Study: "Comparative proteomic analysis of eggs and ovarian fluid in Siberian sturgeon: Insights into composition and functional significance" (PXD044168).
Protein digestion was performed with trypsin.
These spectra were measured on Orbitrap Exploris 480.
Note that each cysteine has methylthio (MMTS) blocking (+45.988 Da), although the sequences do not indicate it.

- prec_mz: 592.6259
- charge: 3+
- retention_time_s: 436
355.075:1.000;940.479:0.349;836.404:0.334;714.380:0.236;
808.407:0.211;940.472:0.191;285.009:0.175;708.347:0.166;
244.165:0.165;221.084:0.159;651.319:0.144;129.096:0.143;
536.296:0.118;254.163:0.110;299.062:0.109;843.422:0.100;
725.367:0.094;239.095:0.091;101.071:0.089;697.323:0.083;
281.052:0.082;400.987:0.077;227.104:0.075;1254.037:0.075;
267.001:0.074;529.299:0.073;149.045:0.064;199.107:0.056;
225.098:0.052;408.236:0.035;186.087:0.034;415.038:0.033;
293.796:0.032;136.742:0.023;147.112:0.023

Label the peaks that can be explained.
101.071 = Imm-Q, 147.112 = y1, 244.165 = y2, 254.163 = b2, 408.236 = b4, 529.299 = y5, 536.296 = b5, 651.319 = b6, 708.347 = b7, 714.380 = y7, 808.407 = a8, 836.404 = b8, 843.422 = y8, 940.472 = y9

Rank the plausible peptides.
RPPGQDGQPEGQGVEPK
Reliability: 0.99

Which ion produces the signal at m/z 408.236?
The ion b4 gives the peak at m/z 408.236; it corresponds to the first 4 residues (RPPG), charge 1+.

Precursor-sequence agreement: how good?
The expected m/z is 592.6272, making the error -2.2 ppm.